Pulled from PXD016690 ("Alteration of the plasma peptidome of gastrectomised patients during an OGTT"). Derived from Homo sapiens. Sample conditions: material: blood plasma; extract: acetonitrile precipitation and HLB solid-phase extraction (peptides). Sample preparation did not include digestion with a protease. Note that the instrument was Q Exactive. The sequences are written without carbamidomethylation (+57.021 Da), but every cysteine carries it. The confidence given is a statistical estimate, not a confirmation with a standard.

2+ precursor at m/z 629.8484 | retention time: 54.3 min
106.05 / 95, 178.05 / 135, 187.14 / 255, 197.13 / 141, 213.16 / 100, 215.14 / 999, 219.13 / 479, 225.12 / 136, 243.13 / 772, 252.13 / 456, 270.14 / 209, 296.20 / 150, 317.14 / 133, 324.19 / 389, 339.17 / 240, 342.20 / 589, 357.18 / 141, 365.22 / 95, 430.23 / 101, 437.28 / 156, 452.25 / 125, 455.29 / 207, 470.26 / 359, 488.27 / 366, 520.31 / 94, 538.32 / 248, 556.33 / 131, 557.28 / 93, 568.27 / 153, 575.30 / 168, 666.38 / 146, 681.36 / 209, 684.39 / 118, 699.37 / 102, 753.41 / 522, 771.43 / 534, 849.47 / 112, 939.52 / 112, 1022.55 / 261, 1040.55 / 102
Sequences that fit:
* EIVLTQSPATLS: secure, 99%
Chemical formula: C55H95N13O20 | Theoretical neutral mass: 1257.6816 Da | Precursor error: +0.5 ppm | Backbone bonds with an ion: 9 of 11 | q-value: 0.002 | Measured neutral mass: 1257.682 Da
Explained peaks: 106.05: y1, 219.13: y2, 488.27: y5, 575.30: y6, 243.13: b2, 342.20: b3, 455.29: b4, 556.33: b5, 684.39: b6, 771.43: b7, 939.52: b9, 470.26: y5-H2O, 225.12: b2-H2O, 324.19: b3-H2O, 437.28: b4-H2O, 538.32: b5-H2O, 666.38: b6-H2O, 753.41: b7-H2O, 1022.55: b10-H2O, 215.14: a2, 213.16: IV internal, 252.13: PAT-H2O internal, 270.14: PAT internal, 317.14: TQS internal, 357.18: SPAT internal, 430.23: LTQS internal